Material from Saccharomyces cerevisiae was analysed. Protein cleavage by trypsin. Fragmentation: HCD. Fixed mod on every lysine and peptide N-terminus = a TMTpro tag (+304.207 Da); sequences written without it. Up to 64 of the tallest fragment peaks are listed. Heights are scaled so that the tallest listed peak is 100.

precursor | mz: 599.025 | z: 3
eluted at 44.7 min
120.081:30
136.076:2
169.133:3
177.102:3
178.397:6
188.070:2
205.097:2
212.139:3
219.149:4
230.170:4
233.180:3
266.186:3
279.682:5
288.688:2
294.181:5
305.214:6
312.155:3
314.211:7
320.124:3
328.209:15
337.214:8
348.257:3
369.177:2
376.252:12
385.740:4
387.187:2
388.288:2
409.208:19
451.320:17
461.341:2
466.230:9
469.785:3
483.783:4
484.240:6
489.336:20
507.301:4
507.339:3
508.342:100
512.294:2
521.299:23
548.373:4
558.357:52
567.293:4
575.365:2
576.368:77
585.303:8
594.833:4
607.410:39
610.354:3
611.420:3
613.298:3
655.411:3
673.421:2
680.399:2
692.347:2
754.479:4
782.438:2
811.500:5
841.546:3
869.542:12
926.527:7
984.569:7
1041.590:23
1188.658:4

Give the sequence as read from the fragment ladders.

The precursor has m/z 599.025 and charge 3+, which gives a neutral mass of 1794.053 Da.

Beginning at water plus a proton (19.018), read the y ions from the C-terminus:
y1 451.320: +432.302 = K(+304.21)
y2 508.342: +57.022 = G
y3 607.410: +99.068 = V
y4 754.479: +147.069 = F
y5 811.500: +57.021 = G
y6 926.527: +115.027 = D
MH+ exceeds the last y ion by 868.53, corresponding to a stretch that the mass alone does not identify

b series (read from the N-terminus; start 1.007, a proton):
b1 376.252: +375.245 = A with the terminal +304.21
b2 489.336: +113.084 = L/I
b3 576.368: +87.032 = S
b4 673.421: +97.053 = P
b6 869.542: +196.121 = a gap consistent with P + V
b7 984.569: +115.027 = D
b8 1041.590: +57.021 = G
b9 1188.658: +147.068 = F
Gap between the last b ion and the whole peptide (MH+, less water): 588.39 = a gap consistent with K(+304.21) + R

Combined: ALSP<196.121>DGFVGK. These steps give only the mass of each gap. Each L may be isoleucine.

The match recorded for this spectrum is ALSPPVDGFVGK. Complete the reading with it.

PV weighs 196.121, for the gap of 196.121.
Total: 1794.054 Da calculated, 1794.053 Da from the precursor.

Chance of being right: 99%
Ion assignments: 451.320 y1; 508.342 y2; 607.410 y3; 754.479 y4; 811.500 y5; 926.527 y6; 610.354 y9^2; 376.252 b1; 489.336 b2; 576.368 b3; 673.421 b4; 869.542 b6; 984.569 b7; 1041.590 b8; 1188.658 b9; 558.357 b3-H2O; 655.411 b4-H2O; 348.257 a1; 461.341 a2; 548.373 a3; 841.546 a6; 177.102 internal GF-CO; 205.097 internal GF; 294.181 internal PPV; 312.155 internal PVD; 320.124 internal DGF; 369.177 internal PVDG; 409.208 internal PPVD; 466.230 internal PPVDG; 613.298 internal PPVDGF; 120.081 imm. F; 305.214 tag ion